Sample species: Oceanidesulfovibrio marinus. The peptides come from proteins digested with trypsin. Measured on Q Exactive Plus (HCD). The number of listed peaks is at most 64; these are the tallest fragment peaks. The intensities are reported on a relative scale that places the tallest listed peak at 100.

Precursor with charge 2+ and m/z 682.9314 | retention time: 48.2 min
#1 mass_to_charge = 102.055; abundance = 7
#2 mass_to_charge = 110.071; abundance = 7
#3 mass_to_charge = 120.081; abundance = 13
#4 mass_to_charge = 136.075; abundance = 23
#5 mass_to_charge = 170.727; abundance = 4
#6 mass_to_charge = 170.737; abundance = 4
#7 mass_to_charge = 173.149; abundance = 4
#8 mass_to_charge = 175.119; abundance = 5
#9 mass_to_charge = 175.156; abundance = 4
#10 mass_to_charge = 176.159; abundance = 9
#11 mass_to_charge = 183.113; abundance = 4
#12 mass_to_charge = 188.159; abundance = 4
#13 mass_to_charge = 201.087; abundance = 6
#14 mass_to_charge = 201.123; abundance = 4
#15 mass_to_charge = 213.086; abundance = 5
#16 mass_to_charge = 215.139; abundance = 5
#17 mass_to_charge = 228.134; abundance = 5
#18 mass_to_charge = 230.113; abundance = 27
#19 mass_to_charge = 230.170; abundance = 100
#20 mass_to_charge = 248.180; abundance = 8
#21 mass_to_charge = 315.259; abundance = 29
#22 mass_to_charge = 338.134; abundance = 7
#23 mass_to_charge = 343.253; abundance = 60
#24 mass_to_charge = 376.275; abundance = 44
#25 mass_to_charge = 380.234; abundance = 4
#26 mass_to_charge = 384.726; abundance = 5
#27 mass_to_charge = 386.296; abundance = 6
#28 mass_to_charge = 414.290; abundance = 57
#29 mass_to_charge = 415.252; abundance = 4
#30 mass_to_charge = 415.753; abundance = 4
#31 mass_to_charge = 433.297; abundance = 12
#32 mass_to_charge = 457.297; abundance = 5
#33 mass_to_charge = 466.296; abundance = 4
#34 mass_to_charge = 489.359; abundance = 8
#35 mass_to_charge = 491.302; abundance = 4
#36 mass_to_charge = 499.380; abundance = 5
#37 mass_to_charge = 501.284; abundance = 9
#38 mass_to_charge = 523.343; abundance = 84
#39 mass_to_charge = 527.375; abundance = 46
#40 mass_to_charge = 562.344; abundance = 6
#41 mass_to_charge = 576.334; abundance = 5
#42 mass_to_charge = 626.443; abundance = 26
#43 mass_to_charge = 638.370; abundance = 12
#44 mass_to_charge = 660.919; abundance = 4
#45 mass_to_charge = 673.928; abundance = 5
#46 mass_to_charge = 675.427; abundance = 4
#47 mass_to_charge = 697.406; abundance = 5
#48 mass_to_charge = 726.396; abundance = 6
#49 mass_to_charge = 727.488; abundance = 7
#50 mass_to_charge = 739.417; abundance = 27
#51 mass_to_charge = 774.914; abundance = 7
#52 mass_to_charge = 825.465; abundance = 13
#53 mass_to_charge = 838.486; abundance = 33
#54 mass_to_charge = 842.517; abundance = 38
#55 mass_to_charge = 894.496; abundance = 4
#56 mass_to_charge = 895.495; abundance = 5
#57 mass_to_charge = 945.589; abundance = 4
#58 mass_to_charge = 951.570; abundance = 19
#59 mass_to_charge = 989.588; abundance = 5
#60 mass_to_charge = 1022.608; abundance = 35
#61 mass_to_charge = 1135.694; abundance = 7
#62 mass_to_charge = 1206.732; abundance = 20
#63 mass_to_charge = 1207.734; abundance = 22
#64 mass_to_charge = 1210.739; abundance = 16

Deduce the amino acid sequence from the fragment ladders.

Charge 2+ and m/z 682.9314 put the neutral mass of the precursor at 1363.848 Da.

y-ion ladder, read starting at the C-terminus, from H2O plus a proton (19.018):
y1 376.275: +357.257 = K(+229.16)
y2 523.343: +147.068 = F
y3 638.370: +115.027 = D
y4 739.417: +101.047 = T
y5 838.486: +99.069 = V
y6 951.570: +113.084 = L/I
y7 1022.608: +71.038 = A
Going from the last y ion to the whole peptide (MH+): 342.25 = L/I with the terminal +229.16

Starting from a proton (1.007), the b series reads from the N-terminus:
b1 343.253: +342.246 = L/I with the terminal +229.16
b2 414.290: +71.037 = A
b3 527.375: +113.085 = L/I
b4 626.443: +99.068 = V
b5 727.488: +101.045 = T
b6 842.517: +115.029 = D
b7 989.588: +147.071 = F
What is left from the last b ion to MH+ less water: 357.26 = K(+229.16)

The spectrum is assigned to (tmt)-IAIVTDFK(tmt), calculated mass 1363.848 Da. Note that the steps do not separate L from I.

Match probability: 99%
Identified fragments:
F immonium 120.08
internal VT-H2O 183.11
internal VT 201.12
intact tag 230.17
a1+ 315.26
b1+ 343.25
y1+ 376.28
a2+ 386.30
b2+ 414.29
a3+ 499.38
y2+ 523.34
b3+ 527.38
b4+ 626.44
y3+ 638.37
prec-H2O++ 673.93
b5+ 727.49
y4+ 739.42
y5+ 838.49
b6+ 842.52
y6+ 951.57
b7+ 989.59
y7+ 1022.61